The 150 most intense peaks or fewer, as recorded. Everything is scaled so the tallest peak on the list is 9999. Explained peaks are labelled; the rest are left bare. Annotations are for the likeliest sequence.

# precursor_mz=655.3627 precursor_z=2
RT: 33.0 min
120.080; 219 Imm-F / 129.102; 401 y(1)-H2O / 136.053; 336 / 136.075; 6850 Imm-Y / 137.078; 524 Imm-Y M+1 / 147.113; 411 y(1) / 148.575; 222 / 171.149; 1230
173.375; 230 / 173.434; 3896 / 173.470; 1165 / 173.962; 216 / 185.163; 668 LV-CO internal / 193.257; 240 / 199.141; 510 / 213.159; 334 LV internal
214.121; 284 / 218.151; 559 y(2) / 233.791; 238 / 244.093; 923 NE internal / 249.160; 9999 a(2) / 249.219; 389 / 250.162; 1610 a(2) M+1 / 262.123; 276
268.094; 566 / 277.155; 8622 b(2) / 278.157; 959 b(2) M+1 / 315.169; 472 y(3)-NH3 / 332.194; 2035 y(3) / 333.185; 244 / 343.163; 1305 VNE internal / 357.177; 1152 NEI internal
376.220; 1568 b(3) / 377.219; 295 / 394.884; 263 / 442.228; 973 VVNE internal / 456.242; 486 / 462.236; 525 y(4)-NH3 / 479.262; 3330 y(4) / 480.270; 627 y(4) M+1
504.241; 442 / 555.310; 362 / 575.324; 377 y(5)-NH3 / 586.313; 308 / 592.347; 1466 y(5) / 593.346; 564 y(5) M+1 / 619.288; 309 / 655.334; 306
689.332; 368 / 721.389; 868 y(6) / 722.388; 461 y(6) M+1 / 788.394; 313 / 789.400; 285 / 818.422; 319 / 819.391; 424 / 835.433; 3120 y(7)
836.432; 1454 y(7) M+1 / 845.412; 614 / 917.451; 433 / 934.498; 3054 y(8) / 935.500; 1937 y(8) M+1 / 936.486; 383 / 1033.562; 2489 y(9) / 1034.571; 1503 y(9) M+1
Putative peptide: YLVVNEIFNAK
P(correct): 99%
Other candidates: none
Mods: none
Elemental formula: C62H96N14O17
Explained intensity: 79%
Order not shown by the fragments: Y1-L2

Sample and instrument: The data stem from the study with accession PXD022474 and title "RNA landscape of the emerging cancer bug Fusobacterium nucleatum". Organism(s): Fusobacterium nucleatum subsp. nucleatum ATCC 23726. Conditions of this sample: strain: ATCC 23726. Protease used: trypsin. Instrument: Orbitrap Fusion, HCD.